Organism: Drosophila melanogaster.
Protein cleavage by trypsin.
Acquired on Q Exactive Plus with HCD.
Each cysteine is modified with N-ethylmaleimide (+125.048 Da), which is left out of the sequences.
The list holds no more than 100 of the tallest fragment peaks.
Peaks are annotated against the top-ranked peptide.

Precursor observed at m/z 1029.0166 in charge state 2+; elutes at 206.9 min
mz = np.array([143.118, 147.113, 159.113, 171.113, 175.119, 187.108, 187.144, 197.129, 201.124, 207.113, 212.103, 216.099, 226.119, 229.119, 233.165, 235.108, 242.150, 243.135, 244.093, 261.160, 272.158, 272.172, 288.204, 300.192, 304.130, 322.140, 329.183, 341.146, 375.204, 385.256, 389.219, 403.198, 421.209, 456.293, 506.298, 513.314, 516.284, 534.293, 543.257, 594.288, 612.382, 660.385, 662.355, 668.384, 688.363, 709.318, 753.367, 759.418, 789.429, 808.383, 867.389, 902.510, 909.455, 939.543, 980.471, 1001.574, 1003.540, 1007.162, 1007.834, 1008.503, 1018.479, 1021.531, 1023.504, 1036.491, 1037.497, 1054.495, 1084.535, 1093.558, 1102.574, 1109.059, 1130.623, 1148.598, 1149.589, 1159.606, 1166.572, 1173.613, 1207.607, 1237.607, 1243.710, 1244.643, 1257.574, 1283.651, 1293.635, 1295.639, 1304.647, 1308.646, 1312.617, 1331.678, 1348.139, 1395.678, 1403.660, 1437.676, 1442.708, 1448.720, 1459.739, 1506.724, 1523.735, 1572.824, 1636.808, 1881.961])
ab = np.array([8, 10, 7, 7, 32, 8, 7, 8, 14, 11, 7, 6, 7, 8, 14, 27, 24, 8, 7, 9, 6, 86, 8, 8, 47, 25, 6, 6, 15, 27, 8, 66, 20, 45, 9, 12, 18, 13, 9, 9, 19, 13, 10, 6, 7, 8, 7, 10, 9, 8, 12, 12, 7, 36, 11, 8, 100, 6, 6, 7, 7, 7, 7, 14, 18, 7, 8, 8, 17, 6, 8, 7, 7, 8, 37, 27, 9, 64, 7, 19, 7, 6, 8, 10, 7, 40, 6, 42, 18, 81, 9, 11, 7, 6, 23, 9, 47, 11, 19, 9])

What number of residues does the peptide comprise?
A total of 19 residues.

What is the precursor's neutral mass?
First m/z − 1.00728, then × 2: 2056.019 Da.

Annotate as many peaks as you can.
- y1 +R, 175.12
- y2 +P, 272.17
- y3 +L, 385.26
- y4 +A, 456.29
- y6 +GV, 612.38
- y7 +M[Oxidation], 759.42
- y9 +PF, 1003.54
- y10 +M[Dioxidation], 1166.57
- y11 +A, 1237.61
- y12 +A, 1308.65
- y13 +S, 1395.68
- y14 +Q, 1523.74
- y15 +L, 1636.81
- b2 +SF, 235.11
- b3 +S, 322.14
- b4 +V, 421.21
- b5 +L, 534.29
- b6 +Q, 662.36
- b10, 1054.50
- y9-CH4SO, 939.54
- y10-CH4SO, 1102.57
- y11-CH4SO, 1173.61
- y12-CH4SO, 1244.64
- y13-CH4SO, 1331.68
- y14-CH4SO, 1459.74
- y14-H2O 2+, 753.37
- y15-CH4SO, 1572.82
- b3-H2O, 304.13
- b4-H2O, 403.20
- b5-H2O, 516.28
- a2, 207.11
- a5, 506.30
- int VA-CO, 143.12
- int SV-CO, 159.11
- int VA, 171.11
- int SV, 187.11
- int QS, 216.10
- int LQ, 242.15
- int SVL, 300.19
- int LQS, 329.18

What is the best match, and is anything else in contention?
- SFSVLQSAAM[Dioxidation]PFM[Oxidation]GVALPR [90%]

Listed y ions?
y1, y2, y3, y4, y6, y7, y9, y10, y11, y12, y13, y14 and y15.